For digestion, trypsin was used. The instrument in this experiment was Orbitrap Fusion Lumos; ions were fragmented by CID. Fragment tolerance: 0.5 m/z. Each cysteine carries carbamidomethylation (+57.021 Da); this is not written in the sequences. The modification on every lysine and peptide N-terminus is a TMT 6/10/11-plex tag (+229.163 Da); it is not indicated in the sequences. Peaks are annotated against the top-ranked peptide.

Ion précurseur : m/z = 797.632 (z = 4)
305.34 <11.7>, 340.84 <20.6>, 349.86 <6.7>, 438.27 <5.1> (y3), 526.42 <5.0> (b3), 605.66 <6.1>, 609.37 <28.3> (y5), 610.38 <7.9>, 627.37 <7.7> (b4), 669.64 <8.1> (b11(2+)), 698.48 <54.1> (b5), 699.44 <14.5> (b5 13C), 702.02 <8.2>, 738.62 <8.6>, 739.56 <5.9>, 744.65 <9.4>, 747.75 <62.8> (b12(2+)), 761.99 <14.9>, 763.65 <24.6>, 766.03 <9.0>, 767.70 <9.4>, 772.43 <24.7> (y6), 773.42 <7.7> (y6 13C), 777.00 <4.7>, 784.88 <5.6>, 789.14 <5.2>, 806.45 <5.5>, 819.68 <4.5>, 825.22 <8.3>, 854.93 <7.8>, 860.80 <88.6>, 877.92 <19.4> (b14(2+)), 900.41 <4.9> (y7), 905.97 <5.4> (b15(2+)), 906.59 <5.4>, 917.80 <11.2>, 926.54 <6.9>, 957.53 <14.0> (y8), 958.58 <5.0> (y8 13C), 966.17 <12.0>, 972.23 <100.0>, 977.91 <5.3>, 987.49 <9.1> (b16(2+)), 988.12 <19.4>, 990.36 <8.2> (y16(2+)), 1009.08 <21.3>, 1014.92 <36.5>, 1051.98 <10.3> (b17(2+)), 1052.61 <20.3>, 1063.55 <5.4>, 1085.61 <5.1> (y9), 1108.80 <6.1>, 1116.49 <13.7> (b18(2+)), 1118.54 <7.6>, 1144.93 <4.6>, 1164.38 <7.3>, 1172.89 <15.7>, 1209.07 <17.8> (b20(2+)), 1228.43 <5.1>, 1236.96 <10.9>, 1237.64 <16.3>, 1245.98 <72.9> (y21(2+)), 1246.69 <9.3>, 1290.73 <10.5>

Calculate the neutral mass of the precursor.
3186.499 Da, which is the difference m/z − 1.00728 multiplied by 4.

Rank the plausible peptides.
APQTAPSAQQQRPYGYEQGQYGNYQQ [high]

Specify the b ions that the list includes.
b3, b4, b5, b11, b12, b14, b15, b16, b17, b18 and b20.

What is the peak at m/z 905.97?
m/z 905.97 is identified as b15(2+), representing the first 15 residues (APQTAPSAQQQRPYG), charge 2+.

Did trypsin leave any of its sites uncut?
None present.

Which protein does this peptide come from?
Calcium-responsive transactivator (SS18L1, O75177), residues 371 to 396.